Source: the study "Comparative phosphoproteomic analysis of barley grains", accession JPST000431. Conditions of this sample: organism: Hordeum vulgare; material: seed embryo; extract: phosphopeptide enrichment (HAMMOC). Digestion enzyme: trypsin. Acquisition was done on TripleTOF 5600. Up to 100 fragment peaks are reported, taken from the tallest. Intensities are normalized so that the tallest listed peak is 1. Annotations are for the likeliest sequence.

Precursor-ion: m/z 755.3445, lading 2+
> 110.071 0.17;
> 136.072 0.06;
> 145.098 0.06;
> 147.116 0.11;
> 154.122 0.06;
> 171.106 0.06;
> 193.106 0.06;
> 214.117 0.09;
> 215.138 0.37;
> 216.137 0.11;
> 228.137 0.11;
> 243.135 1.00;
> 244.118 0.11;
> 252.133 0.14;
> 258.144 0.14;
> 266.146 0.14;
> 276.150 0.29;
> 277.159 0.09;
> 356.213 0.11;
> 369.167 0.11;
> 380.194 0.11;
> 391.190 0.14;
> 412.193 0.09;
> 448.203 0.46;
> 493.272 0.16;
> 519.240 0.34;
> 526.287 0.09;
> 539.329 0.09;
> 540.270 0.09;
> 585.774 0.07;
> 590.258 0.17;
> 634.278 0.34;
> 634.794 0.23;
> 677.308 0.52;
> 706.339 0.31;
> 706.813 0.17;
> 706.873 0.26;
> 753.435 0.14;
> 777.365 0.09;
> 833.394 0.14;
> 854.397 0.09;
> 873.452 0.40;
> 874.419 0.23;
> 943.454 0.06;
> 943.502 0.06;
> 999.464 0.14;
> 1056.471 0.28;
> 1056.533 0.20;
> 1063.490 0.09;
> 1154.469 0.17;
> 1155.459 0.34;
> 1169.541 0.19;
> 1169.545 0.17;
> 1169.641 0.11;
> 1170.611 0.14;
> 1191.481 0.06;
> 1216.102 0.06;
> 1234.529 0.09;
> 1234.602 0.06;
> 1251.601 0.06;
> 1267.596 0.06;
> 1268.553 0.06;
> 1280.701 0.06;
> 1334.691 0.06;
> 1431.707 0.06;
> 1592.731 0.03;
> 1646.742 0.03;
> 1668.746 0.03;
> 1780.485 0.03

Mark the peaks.
a2	215.138
b2	243.135
y2-18	258.144
b3	356.213
y4	448.203
y5	519.240
y13^2+	634.278
y7	677.308
y11-98	999.464
y12	1154.469
b13	1234.529

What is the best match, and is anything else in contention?
IEIGGS[+79.9663]PVSAAGDEK
Confidence: 0.99